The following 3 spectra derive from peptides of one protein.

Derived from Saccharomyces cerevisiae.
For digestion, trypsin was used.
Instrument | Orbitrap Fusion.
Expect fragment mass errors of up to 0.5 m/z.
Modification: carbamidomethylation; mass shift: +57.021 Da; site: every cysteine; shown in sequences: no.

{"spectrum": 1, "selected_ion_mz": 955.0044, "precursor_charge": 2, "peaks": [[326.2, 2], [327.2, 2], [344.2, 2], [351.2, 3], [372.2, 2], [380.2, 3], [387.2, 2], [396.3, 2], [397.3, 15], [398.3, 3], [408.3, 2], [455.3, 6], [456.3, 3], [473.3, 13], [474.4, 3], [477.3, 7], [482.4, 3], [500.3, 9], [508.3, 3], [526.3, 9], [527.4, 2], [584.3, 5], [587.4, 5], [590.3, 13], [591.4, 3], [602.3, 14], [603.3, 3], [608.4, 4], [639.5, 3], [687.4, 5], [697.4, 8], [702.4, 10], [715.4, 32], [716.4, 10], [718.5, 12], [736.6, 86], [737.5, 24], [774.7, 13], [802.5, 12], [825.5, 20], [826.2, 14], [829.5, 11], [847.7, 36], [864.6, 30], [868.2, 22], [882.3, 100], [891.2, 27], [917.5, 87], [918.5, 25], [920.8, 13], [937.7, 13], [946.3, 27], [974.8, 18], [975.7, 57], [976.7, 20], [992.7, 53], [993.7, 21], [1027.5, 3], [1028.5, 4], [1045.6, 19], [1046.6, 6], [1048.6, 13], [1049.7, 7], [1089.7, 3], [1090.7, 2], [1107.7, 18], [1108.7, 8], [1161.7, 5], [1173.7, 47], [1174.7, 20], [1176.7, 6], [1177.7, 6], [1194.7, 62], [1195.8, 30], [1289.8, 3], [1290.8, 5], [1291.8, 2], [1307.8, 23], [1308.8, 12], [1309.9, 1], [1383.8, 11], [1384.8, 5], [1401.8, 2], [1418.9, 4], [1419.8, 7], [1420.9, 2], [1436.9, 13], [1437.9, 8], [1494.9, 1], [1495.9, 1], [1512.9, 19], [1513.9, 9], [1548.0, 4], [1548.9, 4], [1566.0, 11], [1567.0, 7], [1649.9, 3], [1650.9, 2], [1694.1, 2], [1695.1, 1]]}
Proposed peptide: SQKEEISDQKPIEHIK
Est. probability: 0.99
Peak annotations: b3+ = 344.2, y3-NH3+ = 380.2, y3+ = 397.3, y3+ M+1 = 398.3, b4-H2O+ = 455.3, b4+ = 473.3, b4+ M+1 = 474.4, y4-H2O+ = 508.3, y4+ = 526.3, y4+ M+1 = 527.4, b5-H2O+ = 584.3, b10++ = 587.4, b5+ = 602.3, b5+ M+1 = 603.3, y5+ = 639.5, a6+ = 687.4, b6-H2O+ = 697.4, b6+ = 715.4, b6+ M+1 = 716.4, y6-H2O+ = 718.5, y6+ = 736.6, y6+ M+1 = 737.5, b7+ = 802.5, b14++ = 825.5, y14++ = 847.7, y7+ = 864.6, b15++ = 882.3, b8+ = 917.5, b8+ M+1 = 918.5, precursor-H2O++ = 946.3, y8-H2O+ = 974.8, y8-NH3+ = 975.7, y8-NH3+ M+1 = 976.7, y8+ = 992.7, y8+ M+1 = 993.7, b9-H2O+ = 1027.5, b9-NH3+ = 1028.5, b9+ = 1045.6, b9+ M+1 = 1046.6, y9-H2O+ = 1089.7, y9+ = 1107.7, y9+ M+1 = 1108.7, b10+ = 1173.7, b10+ M+1 = 1174.7, y10-H2O+ = 1176.7, y10+ = 1194.7, y10+ M+1 = 1195.8, y11-H2O+ = 1289.8, y11-NH3+ = 1290.8, y11-NH3+ M+1 = 1291.8, y11+ = 1307.8, y11+ M+1 = 1308.8, b12+ = 1383.8, b12+ M+1 = 1384.8, y12-H2O+ = 1418.9, y12-NH3+ = 1419.8, y12-NH3+ M+1 = 1420.9, y12+ = 1436.9, y12+ M+1 = 1437.9, b13-H2O+ = 1494.9, b13-NH3+ = 1495.9, b13+ = 1512.9, b13+ M+1 = 1513.9, y13-H2O+ = 1548.0, y13+ = 1566.0, y13+ M+1 = 1567.0, b14+ = 1649.9, b14+ M+1 = 1650.9, y14+ = 1694.1, y14+ M+1 = 1695.1

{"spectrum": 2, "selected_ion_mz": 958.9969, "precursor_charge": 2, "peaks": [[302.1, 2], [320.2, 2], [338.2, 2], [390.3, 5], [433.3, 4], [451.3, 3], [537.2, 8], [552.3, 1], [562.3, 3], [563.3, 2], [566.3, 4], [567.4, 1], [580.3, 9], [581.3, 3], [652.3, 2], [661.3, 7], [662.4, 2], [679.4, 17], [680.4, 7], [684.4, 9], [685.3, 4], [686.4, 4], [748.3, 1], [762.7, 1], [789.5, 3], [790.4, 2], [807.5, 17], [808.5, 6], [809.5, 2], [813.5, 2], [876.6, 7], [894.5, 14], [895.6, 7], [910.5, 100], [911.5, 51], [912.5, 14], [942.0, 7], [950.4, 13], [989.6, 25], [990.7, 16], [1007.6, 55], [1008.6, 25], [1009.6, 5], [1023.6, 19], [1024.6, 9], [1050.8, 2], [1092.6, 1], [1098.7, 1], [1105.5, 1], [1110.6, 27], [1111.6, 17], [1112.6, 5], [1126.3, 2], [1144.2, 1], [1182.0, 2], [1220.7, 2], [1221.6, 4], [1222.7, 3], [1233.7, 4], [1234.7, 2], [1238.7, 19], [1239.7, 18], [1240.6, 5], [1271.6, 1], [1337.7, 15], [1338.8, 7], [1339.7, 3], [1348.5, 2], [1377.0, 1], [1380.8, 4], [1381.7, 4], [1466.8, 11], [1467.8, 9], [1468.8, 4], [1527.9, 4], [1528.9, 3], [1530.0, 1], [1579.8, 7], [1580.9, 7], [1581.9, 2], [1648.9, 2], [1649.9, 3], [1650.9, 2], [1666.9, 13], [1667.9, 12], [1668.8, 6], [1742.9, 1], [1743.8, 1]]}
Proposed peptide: IHSIEVQSLPEFFTNR
Est. probability: 0.99
Peak annotations: b3-H2O+ = 320.2, b3+ = 338.2, y3+ = 390.3, b4-H2O+ = 433.3, b4+ = 451.3, y4+ = 537.2, b5-H2O+ = 562.3, b5-H2O+ M+1 = 563.3, b5+ = 580.3, b5+ M+1 = 581.3, b6-H2O+ = 661.3, b6-H2O+ M+1 = 662.4, b6+ = 679.4, b6+ M+1 = 680.4, y5+ = 684.4, y5+ M+1 = 685.3, b7-H2O+ = 789.5, b7+ = 807.5, b7+ M+1 = 808.5, b8-H2O+ = 876.6, b8+ = 894.5, b8+ M+1 = 895.6, y7+ = 910.5, y7+ M+1 = 911.5, b9-H2O+ = 989.6, b9-H2O+ M+1 = 990.7, b9+ = 1007.6, b9+ M+1 = 1008.6, y8+ = 1023.6, y8+ M+1 = 1024.6, y9-H2O+ = 1092.6, y9+ = 1110.6, y9+ M+1 = 1111.6, y10-H2O+ = 1220.7, y10-NH3+ = 1221.6, y10-NH3+ M+1 = 1222.7, b11+ = 1233.7, b11+ M+1 = 1234.7, y10+ = 1238.7, y10+ M+1 = 1239.7, y11+ = 1337.7, y11+ M+1 = 1338.8, b12+ = 1380.8, b12+ M+1 = 1381.7, y12+ = 1466.8, y12+ M+1 = 1467.8, b13+ = 1527.9, b13+ M+1 = 1528.9, y13+ = 1579.8, y13+ M+1 = 1580.9, y14-H2O+ = 1648.9, y14-NH3+ = 1649.9, y14-NH3+ M+1 = 1650.9, y14+ = 1666.9, y14+ M+1 = 1667.9, b15+ = 1742.9, b15+ M+1 = 1743.8

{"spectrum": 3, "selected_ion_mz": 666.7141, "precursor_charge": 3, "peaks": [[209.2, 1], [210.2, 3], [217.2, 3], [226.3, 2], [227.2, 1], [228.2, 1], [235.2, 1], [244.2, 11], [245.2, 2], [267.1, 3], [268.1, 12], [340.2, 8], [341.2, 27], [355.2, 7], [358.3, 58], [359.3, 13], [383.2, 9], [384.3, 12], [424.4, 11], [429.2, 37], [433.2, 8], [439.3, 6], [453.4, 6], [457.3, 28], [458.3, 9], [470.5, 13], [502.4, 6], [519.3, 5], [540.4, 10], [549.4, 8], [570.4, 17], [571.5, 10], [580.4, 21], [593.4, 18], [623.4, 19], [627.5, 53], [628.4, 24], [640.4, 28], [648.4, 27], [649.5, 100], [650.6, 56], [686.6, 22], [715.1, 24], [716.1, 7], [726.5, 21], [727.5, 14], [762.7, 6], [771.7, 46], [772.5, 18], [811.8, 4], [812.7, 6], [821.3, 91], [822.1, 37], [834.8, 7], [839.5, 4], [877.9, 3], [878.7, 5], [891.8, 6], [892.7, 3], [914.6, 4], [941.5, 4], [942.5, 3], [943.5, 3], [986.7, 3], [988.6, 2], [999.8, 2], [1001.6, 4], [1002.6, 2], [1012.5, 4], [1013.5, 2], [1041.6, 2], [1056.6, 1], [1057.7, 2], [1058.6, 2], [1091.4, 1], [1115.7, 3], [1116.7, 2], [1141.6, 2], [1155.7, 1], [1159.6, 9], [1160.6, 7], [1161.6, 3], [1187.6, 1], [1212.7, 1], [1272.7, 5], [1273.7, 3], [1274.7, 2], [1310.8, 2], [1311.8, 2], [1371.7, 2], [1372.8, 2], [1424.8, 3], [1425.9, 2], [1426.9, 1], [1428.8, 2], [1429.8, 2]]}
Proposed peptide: SENPVLSTIAFLVGLVNPK
Est. probability: 0.99
Peak annotations: b2+ = 217.2, y2-H2O+ = 226.3, y2+ = 244.2, y3-H2O+ = 340.2, y3-NH3+ = 341.2, y3+ = 358.3, y3+ M+1 = 359.3, y4-H2O+ = 439.3, y4+ = 457.3, y4+ M+1 = 458.3, y5+ = 570.4, b11++ = 580.4, b6-NH3+ = 623.4, y6+ = 627.5, y6+ M+1 = 628.4, b6+ = 640.4, b13++ = 686.6, b14++ = 715.1, y7+ = 726.5, b15-H2O++ = 762.7, b15++ = 771.7, b16++ = 821.3, y16++ = 834.8, y8+ = 839.5, y17++ = 891.8, b9+ = 941.5, y9+ = 986.7, b10+ = 1012.5, b10+ M+1 = 1013.5, y10+ = 1057.7, b11+ = 1159.6, b11+ M+1 = 1160.6, b12+ = 1272.7, b12+ M+1 = 1273.7, b14+ = 1428.8, b14+ M+1 = 1429.8

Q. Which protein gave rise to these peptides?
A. SWI/SNF complex subunit SWI3 (SWI3, P32591).

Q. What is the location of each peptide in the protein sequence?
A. IHSIEVQSLPEFFTNR (319-334), SENPVLSTIAFLVGLVNPK (603-621), SQKEEISDQKPIEHIK (639-654).

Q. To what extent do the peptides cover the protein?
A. Coverage 6% (51/825 residues).